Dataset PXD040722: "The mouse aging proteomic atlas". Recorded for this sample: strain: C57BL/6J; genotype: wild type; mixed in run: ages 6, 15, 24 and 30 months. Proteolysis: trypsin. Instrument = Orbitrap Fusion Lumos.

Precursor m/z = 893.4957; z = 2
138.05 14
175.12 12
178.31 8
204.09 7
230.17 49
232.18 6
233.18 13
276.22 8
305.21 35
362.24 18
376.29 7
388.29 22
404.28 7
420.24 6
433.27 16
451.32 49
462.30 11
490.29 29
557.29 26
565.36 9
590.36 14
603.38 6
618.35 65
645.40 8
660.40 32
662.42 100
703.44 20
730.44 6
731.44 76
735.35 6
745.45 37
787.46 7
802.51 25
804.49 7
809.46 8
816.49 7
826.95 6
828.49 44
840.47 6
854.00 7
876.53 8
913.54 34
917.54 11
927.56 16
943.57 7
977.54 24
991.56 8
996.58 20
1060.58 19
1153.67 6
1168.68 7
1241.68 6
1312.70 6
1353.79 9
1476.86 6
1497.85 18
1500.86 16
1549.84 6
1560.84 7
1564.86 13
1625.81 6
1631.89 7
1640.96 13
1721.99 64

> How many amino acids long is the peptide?
Peptide length = 10 residues.

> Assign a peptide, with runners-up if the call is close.
[+304.2071]-GQQLVM[+15.9949]M[+15.9949]PNK[+304.2071] (99%)

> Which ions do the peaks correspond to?
451.32 y(1), 565.36 y(2), 662.42 y(3), 809.46 y(4), 362.24 b(1), 490.29 b(2), 618.35 b(3), 731.44 b(4), 977.54 b(6), 645.40 y(3)-NH3, 745.45 y(4)-CH4SO, 991.56 y(6)-CH4SO, 913.54 b(6)-CH4SO, 1060.58 b(7)-CH4SO, 462.30 a(2), 590.36 a(3), 703.44 a(4), 305.21 intact tag

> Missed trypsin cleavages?
Zero missed sites.